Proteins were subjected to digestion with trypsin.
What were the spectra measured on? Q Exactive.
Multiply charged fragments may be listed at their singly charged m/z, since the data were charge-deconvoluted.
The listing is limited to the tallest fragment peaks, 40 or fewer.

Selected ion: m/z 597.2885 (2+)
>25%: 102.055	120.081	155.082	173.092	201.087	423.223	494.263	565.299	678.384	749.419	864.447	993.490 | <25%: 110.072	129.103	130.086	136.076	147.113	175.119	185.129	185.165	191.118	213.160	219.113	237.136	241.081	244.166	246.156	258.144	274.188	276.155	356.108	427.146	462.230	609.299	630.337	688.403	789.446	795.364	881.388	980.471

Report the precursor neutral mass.
1192.562 Da = 2 × (m/z − 1.00728).

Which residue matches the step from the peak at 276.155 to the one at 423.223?
Peak-to-peak difference 147.068; matches phenylalanine (F), residue mass 147.068.

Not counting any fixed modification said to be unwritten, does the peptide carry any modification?
No, none to report.

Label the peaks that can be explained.
- 147.113: y1
- 276.155: y2
- 423.223: y3
- 494.263: y4
- 565.299: y5
- 678.384: y6
- 749.419: y7
- 864.447: y8
- 993.490: y9
- 201.087: b2
- 129.103: y1-H2O
- 130.086: y1-NH3
- 258.144: y2-H2O
- 427.146: b4-H2O
- 173.092: a2
- 185.129: int(AL)
- 191.118: int(AF-CO)
- 219.113: int(AF)
- 102.055: E immonium
- 120.081: F immonium

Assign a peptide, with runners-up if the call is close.
AEEDALAAFEK
Estimated confidence: 0.99
Alternatives: none in contention